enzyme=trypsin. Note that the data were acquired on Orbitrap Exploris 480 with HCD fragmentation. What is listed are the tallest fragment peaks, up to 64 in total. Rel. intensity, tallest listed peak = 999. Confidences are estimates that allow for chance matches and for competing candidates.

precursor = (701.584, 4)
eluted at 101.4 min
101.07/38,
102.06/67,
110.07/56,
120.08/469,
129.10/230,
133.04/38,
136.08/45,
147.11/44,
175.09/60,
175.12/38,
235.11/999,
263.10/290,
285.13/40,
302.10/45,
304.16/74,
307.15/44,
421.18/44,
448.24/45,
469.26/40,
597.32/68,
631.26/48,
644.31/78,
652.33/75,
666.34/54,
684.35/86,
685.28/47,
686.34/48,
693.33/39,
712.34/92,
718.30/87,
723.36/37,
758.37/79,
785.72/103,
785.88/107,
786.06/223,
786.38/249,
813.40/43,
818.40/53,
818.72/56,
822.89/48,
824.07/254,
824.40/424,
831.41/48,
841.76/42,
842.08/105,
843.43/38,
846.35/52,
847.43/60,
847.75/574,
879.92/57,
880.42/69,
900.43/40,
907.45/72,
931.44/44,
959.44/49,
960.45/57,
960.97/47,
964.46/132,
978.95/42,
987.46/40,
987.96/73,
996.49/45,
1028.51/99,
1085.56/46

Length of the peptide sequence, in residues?
Residue count: 23.

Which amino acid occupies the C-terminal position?
Lysine, K.

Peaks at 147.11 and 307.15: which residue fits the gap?
The match is cysteine (C) with carbamidomethylation: gap 160.04, residue mass 160.03.

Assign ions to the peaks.
y1 147.11
y2 307.15
y3 421.18
y11^2 712.34
y12^2 785.88
y15^2 964.46
y16^2 1028.51
y19^3 785.72
y20^3 824.07
y21^3 847.75
b2 263.10
y1-H2O 129.10
a2 235.11
internal DGE 302.10
E immonium 102.06
F immonium 120.08
C(cam) immonium 133.04
y19^3 isotope 786.06
y20^3 isotope 824.40

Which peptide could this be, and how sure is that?
DFADGELKDELFC[Carbamidomethyl]IRFPSIENC[Carbamidomethyl]K (0.99)
Likely co-fragmented peptide: HFLAQSFNTNEDIAEKLQSPDDER [z=4] - y1 175.12, b2 285.13, y2 304.16, b5 597.32, b6 684.35, y6 718.30, b7 831.41, y8 959.44